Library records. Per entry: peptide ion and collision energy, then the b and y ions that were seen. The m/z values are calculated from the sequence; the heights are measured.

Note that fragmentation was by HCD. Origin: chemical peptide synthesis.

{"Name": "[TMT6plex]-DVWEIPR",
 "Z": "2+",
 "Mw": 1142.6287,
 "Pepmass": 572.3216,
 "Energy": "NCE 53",
 "msms": [[175.119, 490, "y1+"], [272.172, 300, "y2+"], [345.197, 999, "b1+"], [385.256, 80, "y3+"], [444.266, 549, "b2+"], [514.298, 20, "y4+"], [630.345, 180, "b3+"], [700.378, 10, "y5+"], [759.387, 60, "b4+"], [799.446, 30, "y6+"]]}

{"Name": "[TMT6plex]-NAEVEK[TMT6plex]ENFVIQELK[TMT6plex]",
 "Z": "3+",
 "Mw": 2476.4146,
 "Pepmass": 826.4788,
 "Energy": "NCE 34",
 "msms": [[344.213, 120, "b1+"], [376.276, 999, "y1+"], [415.250, 70, "b2+"], [489.360, 260, "y2+"], [544.293, 100, "b3+"], [618.402, 180, "y3+"], [629.856, 180, "b7++"], [643.361, 110, "b4+"], [686.877, 250, "b8++"], [746.461, 569, "y4+"], [760.411, 599, "b9++"], [772.404, 140, "b5+"], [809.946, 669, "b10++"], [853.516, 80, "y10++"], [859.545, 310, "y5+"], [866.488, 350, "b11++"], [918.038, 90, "y11++"], [930.517, 220, "b12++"], [958.613, 100, "y6+"], [967.572, 90, "y12++"], [995.038, 170, "b13++"], [1051.580, 90, "b14++"], [1067.612, 100, "y14++"], [1219.725, 70, "y8+"]]}

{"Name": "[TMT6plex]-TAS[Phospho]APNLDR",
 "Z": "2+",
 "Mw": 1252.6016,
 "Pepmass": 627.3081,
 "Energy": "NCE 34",
 "msms": [[175.119, 999, "y1+"], [290.146, 50, "y2+"], [331.218, 200, "b1+"], [402.255, 150, "b2+"], [403.230, 30, "y3+"], [517.273, 20, "y4+"], [614.326, 250, "y5+"], [640.290, 10, "b4+"], [685.363, 230, "y6+"], [851.386, 30, "b6+"], [964.470, 30, "b7+"], [1079.497, 30, "b8+"]]}

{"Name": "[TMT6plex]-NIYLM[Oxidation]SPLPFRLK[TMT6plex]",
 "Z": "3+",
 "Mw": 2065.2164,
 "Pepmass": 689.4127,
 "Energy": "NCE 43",
 "msms": [[323.234, 40, "y3++"], [344.213, 999, "b1+"], [376.276, 569, "y1+"], [445.295, 240, "y5++"], [457.297, 849, "b2+"], [489.360, 370, "y2+"], [501.837, 30, "y6++"], [550.363, 490, "y7++"], [593.879, 160, "y8++"], [620.361, 789, "b3+"], [733.445, 460, "b4+"], [880.480, 30, "b5+"], [889.582, 180, "y5+"], [967.512, 40, "b6+"], [1099.719, 160, "y7+"], [1186.751, 90, "y8+"], [1690.955, 30, "b12+"]]}

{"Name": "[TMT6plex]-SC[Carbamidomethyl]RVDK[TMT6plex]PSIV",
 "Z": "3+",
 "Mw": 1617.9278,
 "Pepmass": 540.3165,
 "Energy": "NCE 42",
 "msms": [[118.086, 60, "y1+"], [231.170, 130, "y2+"], [317.171, 210, "b3++"], [317.202, 60, "b1+"], [366.705, 20, "b4++"], [415.255, 90, "y4+"], [424.218, 999, "b5++"], [477.233, 100, "b2+"], [633.334, 30, "b3+"], [651.374, 30, "b7++"], [651.874, 40, "y9++"], [694.890, 30, "b8++"], [732.402, 370, "b4+"], [772.513, 240, "y5+"], [847.429, 250, "b5+"], [887.540, 40, "y6+"]]}

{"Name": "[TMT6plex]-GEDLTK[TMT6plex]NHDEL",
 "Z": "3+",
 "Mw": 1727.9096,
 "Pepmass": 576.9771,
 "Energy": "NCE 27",
 "msms": [[132.102, 43, "y1+"], [376.171, 87, "y3+"], [492.769, 87, "y6++"], [513.230, 217, "y4+"], [531.261, 652, "b3+"], [543.293, 130, "y7++"], [551.829, 695, "b6++"], [599.835, 695, "y8++"], [608.851, 999, "b7++"], [627.273, 174, "y5+"], [644.345, 87, "b4+"], [677.380, 478, "b8++"], [734.893, 174, "b9++"], [745.393, 43, "b5+"]]}